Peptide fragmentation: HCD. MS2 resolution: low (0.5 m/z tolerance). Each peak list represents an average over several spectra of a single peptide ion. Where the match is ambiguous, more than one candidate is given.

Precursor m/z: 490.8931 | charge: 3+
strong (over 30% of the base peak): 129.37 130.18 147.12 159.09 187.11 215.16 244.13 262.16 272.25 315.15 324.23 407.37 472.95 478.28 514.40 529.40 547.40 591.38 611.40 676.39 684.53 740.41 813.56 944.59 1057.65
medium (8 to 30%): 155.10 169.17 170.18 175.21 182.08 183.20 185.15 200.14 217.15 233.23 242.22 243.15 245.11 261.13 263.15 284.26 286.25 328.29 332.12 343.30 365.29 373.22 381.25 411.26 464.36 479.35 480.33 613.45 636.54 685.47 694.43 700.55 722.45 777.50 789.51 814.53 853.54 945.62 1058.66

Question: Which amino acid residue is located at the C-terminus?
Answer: It is lysine (K).

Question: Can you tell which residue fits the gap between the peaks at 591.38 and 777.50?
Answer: The two peaks differ by 186.12; this matches tryptophan (W), residue mass 186.08.

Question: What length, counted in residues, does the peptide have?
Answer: Length: 12 residues.

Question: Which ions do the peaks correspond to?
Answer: {"147.12": "y1", "262.16": "y2", "478.28": "y4", "591.38": "y5", "777.50": "y6", "324.23": "b2", "411.26": "b3", "694.43": "b6", "373.22": "y3-H2O", "480.33": "a4", "159.09": "imm(W)", "479.35": "y4 M+1"}

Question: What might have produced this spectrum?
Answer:
1) WHSPGEWLSEDK	0.99

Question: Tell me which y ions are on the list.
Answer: y1, y2, y4, y5 and y6.

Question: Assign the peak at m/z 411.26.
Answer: m/z 411.26 corresponds to b3, i.e. the first 3 residues (WHS), charge 1+.

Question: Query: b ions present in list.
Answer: b2, b3 and b6.